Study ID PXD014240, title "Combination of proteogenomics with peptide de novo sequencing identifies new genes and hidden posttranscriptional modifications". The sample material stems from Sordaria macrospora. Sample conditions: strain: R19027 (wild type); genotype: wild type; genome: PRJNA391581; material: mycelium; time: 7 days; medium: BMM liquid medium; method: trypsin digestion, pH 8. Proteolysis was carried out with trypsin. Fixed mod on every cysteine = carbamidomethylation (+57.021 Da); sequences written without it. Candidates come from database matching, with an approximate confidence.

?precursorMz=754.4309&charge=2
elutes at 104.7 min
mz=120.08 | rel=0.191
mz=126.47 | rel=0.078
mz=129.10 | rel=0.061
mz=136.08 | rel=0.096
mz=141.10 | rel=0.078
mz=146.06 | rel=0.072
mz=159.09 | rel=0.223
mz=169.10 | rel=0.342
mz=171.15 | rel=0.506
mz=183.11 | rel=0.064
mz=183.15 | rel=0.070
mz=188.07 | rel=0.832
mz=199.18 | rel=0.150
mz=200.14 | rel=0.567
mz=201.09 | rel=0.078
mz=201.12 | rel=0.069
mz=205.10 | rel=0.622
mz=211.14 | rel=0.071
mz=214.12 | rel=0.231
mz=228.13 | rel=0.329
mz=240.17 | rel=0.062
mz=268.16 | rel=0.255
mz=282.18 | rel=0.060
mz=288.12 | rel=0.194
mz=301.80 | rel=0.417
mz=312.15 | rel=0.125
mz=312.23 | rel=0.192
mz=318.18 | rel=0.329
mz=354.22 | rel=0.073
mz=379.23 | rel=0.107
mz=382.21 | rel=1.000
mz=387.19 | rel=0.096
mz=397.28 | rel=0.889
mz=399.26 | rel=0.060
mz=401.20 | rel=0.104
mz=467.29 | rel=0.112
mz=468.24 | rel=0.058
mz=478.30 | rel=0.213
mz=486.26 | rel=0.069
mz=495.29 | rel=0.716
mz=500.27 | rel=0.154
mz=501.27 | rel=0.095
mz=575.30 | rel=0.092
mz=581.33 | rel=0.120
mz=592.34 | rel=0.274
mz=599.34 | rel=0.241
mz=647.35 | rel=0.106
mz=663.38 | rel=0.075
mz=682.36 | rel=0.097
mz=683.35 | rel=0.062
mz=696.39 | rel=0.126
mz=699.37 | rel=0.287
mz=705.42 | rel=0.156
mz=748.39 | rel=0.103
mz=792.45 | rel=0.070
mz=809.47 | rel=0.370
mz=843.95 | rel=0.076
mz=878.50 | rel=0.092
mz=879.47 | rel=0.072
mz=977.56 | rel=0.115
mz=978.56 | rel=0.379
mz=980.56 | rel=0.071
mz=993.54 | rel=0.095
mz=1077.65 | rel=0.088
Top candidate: VVLSEAPLPAVNIW - firm
Modifications: none
Monoisotopic mass: 1506.8446 Da
Mass error: +1.7 ppm
Bond coverage: 9 of 13
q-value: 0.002
Protein: HTH La-type RNA-binding domain-containing protein (SMACR_04297, A0A8S9A0Q2)
Protein positions: 148-161
Observed mass: 1506.847 Da
Peptide ends: one end was not made by the enzyme
Order not fixed by the main ion series: V1-L3, P9-A10, V11-N12
Annotated peaks:
ion	m/z
imm W	159.09
a2	171.15
y1	205.10
internal-PAV	268.16
internal-APL	282.18
internal-SEA	288.12
b3	312.23
y2	318.18
internal-APLP	379.23
internal-PAVN	382.21
b4	399.26
internal-LSEA	401.20
internal-PLPAV	478.30
internal-PAVNI	495.29
b6-H2O	581.33
internal-PLPAVN	592.34
b6	599.34
y6-NH3	682.36
b7	696.39
y6	699.37
b8	809.47
b10	977.56
y9	980.56